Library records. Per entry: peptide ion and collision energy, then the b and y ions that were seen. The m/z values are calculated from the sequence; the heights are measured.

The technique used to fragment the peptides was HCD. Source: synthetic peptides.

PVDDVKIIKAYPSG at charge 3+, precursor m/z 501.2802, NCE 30
163.071 [8] <y2>
197.128 [37] <b2>
260.124 [64] <y3>
312.155 [20] <b3>
327.676 [3] <b6^2>
384.219 [12] <b7^2>
423.187 [11] <y4>
427.182 [100] <b4>
440.761 [3] <b8^2>
488.795 [13] <y9^2>
504.808 [3] <b9^2>
526.251 [24] <b5>
538.329 [25] <y10^2>
540.327 [13] <b10^2>
621.858 [20] <b11^2>
622.320 [24] <y6>
653.356 [22] <y12^2>
654.346 [15] <b6>
670.385 [4] <b12^2>
702.890 [22] <y13^2>
735.404 [31] <y7>
767.430 [4] <b7>
848.488 [28] <y8>
976.583 [3] <y9>

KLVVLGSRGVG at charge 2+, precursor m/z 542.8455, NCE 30
242.186 [25] <b2>
341.255 [34] <b3>
388.230 [2] <y4>
427.285 [4] <b8^2>
440.323 [23] <b4>
455.795 [3] <b9^2>
475.262 [7] <y5>
505.329 [14] <b10^2>
532.284 [84] <y6>
553.407 [21] <b5>
610.429 [1] <b6>
645.368 [76] <y7>
744.436 [80] <y8>
843.505 [100] <y9>
956.589 [41] <y10>

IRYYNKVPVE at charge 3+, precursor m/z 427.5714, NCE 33
148.060 [93] <y1>
247.129 [5] <y2>
270.192 [18] <b2>
344.182 [11] <y3>
419.732 [8] <b6^2>
433.256 [14] <b3>
469.266 [100] <b7^2>
517.793 [20] <b8^2>
596.319 [23] <b4>
710.362 [35] <b5>
838.457 [43] <b6>
937.525 [21] <b7>

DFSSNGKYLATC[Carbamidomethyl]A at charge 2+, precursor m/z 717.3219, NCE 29
250.086 [100] <y2>
263.103 [35] <b2>
350.135 [15] <b3>
351.133 [36] <y3>
422.170 [6] <y4>
506.740 [3] <b9^2>
535.254 [2] <y5>
542.259 [1] <b10^2>
592.783 [4] <b11^2>
608.231 [4] <b6>
698.318 [2] <y6>
736.326 [4] <b7>
826.413 [3] <y7>
883.434 [11] <y8>
899.389 [12] <b8>
997.477 [8] <y9>
1012.473 [16] <b9>
1083.510 [14] <b10>
1084.509 [14] <y10>
1171.541 [13] <y11>
1184.558 [9] <b11>

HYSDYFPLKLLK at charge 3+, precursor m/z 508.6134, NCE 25
147.113 [9] <y1>
260.197 [2] <y2>
301.130 [10] <b2>
333.630 [1] <b5^2>
356.260 [55] <y6^2>
373.281 [4] <y3>
407.164 [2] <b6^2>
429.794 [8] <y7^2>
455.690 [1] <b7^2>
501.376 [8] <y4>
503.188 [35] <b4>
511.326 [14] <y8^2>
612.355 [9] <y10^2>
614.460 [10] <y5>
632.822 [10] <b10^2>
666.252 [99] <b5>
689.364 [6] <b11^2>
693.887 [13] <y11^2>
711.513 [100] <y6>
813.320 [29] <b6>
858.581 [3] <y7>
1023.457 [3] <b8>

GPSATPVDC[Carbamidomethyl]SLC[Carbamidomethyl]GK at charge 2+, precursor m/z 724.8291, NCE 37
147.113 [6] <y1>
155.081 [37] <b2>
204.134 [17] <y2>
242.114 [35] <b3>
313.151 [11] <b4>
364.165 [66] <y3>
414.198 [9] <b5>
477.249 [22] <y4>
518.234 [9] <y9^2>
564.281 [26] <y5>
724.312 [40] <y6>
839.339 [45] <y7>
938.407 [15] <y8>
1035.460 [100] <y9>
1136.507 [15] <y10>
1207.545 [4] <y11>
1294.577 [5] <y12>

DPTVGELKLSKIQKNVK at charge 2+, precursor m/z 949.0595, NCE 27
314.135 [2] <b3>
360.224 [4] <y3>
413.203 [2] <b4>
470.225 [2] <b5>
488.319 [3] <y4>
599.267 [4] <b6>
616.378 [3] <y5>
712.351 [5] <b7>
729.462 [2] <y6>
742.962 [5] <y13^2>
769.451 [2] <b14^2>
792.496 [5] <y14^2>
826.473 [4] <b15^2>
843.020 [5] <y15^2>
876.007 [24] <b16^2>
891.546 [100] <y16^2>
944.589 [3] <y8>
953.530 [3] <b9>
1057.673 [7] <y9>
1185.768 [5] <y10>
1281.741 [3] <b12>
1298.852 [3] <y11>
1409.800 [2] <b13>
1484.916 [6] <y13>
1537.895 [2] <b14>

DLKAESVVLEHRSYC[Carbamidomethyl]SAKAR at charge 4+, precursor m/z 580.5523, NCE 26
493.249 [20] <y12^3>
526.272 [20] <y13^3>
618.307 [40] <y10^2>
654.999 [100] <y17^3>
682.828 [40] <y11^2>
697.697 [60] <y18^3>
739.370 [60] <y12^2>
743.393 [20] <b7>
788.904 [40] <y13^2>

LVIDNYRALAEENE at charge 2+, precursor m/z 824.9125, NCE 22
148.060 [8] <y1>
213.160 [76] <b2>
262.103 [71] <y2>
326.244 [13] <b3>
391.146 [45] <y3>
441.271 [12] <b4>
520.189 [29] <y4>
555.314 [9] <b5>
591.226 [40] <y5>
629.843 [18] <b11^2>
694.364 [34] <b12^2>
704.310 [10] <y6>
718.377 [9] <b6>
718.836 [41] <y12^2>
751.386 [35] <b13^2>
775.347 [16] <y7>
874.478 [21] <b7>
931.448 [17] <y8>
945.515 [16] <b8>
1058.599 [100] <b9>
1094.511 [9] <y9>
1129.636 [73] <b10>
1208.554 [12] <y10>
1258.679 [70] <b11>
1323.581 [25] <y11>
1387.722 [47] <b12>
1436.665 [29] <y12>

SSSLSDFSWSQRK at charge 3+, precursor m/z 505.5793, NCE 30
147.113 [3] <y1>
175.071 [34] <b2>
259.656 [1] <y4^2>
262.103 [3] <b3>
303.214 [4] <y2>
352.696 [3] <y5^2>
396.212 [7] <y6^2>
431.272 [6] <y3>
469.746 [32] <y7^2>
518.305 [31] <y4>
527.259 [18] <y8^2>
570.775 [100] <y9^2>
627.317 [44] <y10^2>
670.833 [90] <y11^2>
704.384 [28] <y5>
714.349 [19] <y12^2>
791.416 [34] <y6>
938.484 [16] <y7>
1053.511 [10] <y8>
1140.543 [23] <y9>

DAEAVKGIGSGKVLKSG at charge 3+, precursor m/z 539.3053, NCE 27
163.071 [39] <y2>
187.071 [77] <b2>
291.166 [11] <y3>
316.114 [39] <b3>
316.211 [2] <y6^2>
344.721 [5] <y7^2>
387.151 [33] <b4>
388.237 [10] <y8^2>
404.250 [12] <y4>
416.748 [19] <y9^2>
473.290 [4] <y10^2>
486.219 [14] <b5>
501.801 [29] <y11^2>
503.319 [20] <y5>
565.848 [68] <y12^2>
606.833 [8] <b13^2>
615.382 [48] <y13^2>
650.901 [98] <y14^2>
663.375 [10] <b14^2>
671.336 [15] <b7>
688.435 [5] <y7>
715.422 [100] <y15^2>
727.422 [45] <b15^2>
775.467 [5] <y8>
784.420 [12] <b8>
832.489 [13] <y9>
1002.594 [8] <y11>

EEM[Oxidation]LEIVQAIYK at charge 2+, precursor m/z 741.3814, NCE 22
147.113 [13] <y1>
259.092 [7] <b2>
310.176 [58] <y2>
406.128 [19] <b3>
423.260 [14] <y3>
494.297 [26] <y4>
519.212 [11] <b4>
612.339 [38] <y10^2>
622.356 [50] <y5>
648.255 [19] <b5>
676.860 [3] <y11^2>
721.424 [100] <y6>
761.339 [15] <b6>
834.508 [87] <y7>
860.407 [9] <b7>
963.551 [60] <y8>
988.466 [4] <b8>
1059.503 [6] <b9>
1076.635 [29] <y9>
1172.587 [7] <b10>
1223.670 [8] <y10>
1335.650 [2] <b11>

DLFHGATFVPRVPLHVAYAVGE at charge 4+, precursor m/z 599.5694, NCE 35
148.060 [66] <y1>
205.082 [100] <y2>
229.118 [6] <b2>
304.150 [3] <y3>
376.187 [1] <b3>
513.246 [5] <b4>
563.307 [73] <b15^3>
570.267 [2] <b5>
596.330 [43] <b16^3>
620.009 [90] <b17^3>
641.304 [2] <b6>
670.859 [2] <b12^2>
674.363 [27] <b18^3>
698.042 [15] <b19^3>
704.391 [2] <y13^2>
719.385 [1] <b13^2>
775.928 [31] <b14^2>
844.457 [14] <b15^2>
889.420 [1] <b8>
893.991 [2] <b16^2>
929.510 [4] <b17^2>
988.489 [1] <b9>
1011.041 [2] <b18^2>
1046.560 [2] <b19^2>